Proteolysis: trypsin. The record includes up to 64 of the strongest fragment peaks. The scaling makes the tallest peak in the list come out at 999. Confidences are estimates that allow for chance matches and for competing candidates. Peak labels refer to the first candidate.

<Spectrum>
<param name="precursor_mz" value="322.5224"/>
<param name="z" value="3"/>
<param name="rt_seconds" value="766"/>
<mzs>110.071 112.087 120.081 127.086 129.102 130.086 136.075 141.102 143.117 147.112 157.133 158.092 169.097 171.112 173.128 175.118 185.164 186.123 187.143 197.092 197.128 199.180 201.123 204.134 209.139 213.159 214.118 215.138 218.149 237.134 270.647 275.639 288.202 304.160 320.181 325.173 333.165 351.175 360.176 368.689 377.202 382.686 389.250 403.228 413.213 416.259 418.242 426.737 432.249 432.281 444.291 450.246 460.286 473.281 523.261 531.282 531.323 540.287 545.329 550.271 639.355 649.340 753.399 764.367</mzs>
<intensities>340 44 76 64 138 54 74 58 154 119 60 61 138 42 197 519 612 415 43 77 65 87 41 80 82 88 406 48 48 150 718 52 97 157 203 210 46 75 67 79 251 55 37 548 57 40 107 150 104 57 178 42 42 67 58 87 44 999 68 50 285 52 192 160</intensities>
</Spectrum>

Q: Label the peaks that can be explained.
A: y1 +R (175.118), y2 +Q[Deamidated] (304.160), y3 +V (403.228), y4 +H (540.287), y4²⁺ (270.647), y5 +V (639.355), y5²⁺ (320.181), y6 +N (753.399), y6²⁺ (377.202), y7²⁺ +V (426.737), b2 +LV (213.159), y1-NH3 (158.092), y4-NH3 (523.261), y6-NH3²⁺ (368.689), a2 (185.164), VN-CO internal (186.123), VH-CO internal (209.139), VN internal (214.118), VH internal (237.134), NVH internal (351.175), VNVH internal (450.246), immonium H (110.071), immonium R-NH3 (112.087)

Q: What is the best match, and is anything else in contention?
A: LVNVHVQ[Deamidated]R 99%

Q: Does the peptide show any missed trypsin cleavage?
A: Zero missed sites.

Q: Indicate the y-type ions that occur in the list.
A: y1, y2, y3, y4, y5, y6 and y7.